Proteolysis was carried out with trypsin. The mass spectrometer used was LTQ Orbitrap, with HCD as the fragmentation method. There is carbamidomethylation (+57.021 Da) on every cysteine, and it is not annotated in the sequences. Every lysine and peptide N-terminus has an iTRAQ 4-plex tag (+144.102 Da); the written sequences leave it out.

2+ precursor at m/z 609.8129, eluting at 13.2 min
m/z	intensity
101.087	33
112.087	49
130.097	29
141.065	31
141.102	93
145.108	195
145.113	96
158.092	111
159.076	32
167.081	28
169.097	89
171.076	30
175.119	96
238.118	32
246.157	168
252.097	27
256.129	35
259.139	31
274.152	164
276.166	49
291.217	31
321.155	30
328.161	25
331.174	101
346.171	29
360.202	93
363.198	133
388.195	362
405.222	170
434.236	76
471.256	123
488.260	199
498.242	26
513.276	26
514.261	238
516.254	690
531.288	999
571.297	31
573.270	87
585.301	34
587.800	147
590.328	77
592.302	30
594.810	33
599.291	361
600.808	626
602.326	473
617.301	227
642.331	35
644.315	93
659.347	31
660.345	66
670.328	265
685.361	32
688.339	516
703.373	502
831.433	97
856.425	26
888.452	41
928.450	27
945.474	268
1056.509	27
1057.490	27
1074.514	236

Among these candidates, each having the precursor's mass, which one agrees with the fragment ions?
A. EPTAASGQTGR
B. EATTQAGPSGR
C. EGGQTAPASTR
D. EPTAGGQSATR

C fits best.

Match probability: 0.99
Ions assigned: 112.087 -> imm(R-NH3), 141.065 -> int(AS-H2O), 141.102 -> int(AP-CO), 145.108 -> cleaved tag, 158.092 -> y1-NH3, 159.076 -> int(AS), 169.097 -> int(AP), 175.119 -> y1, 238.118 -> int(PAS-H2O), 246.157 -> a1, 256.129 -> int(PAS), 259.139 -> y2-NH3, 274.152 -> b1, 276.166 -> y2, 331.174 -> b2, 346.171 -> y3-NH3, 360.202 -> a3, 363.198 -> y3, 388.195 -> b3, 434.236 -> y4, 488.260 -> a4, 498.242 -> b4-H2O, 513.276 -> y5-H2O, 514.261 -> y5-NH3, 516.254 -> b4, 531.288 -> y5, 585.301 -> y6-NH3, 599.291 -> b5-H2O, 600.808 -> precursor-H2O 2+, 602.326 -> y6, 617.301 -> b5, 660.345 -> a6, 670.328 -> b6-H2O, 685.361 -> y7-H2O, 688.339 -> b6, 703.373 -> y7, 831.433 -> y8, 856.425 -> b8, 888.452 -> y9, 928.450 -> y10-NH3, 945.474 -> y10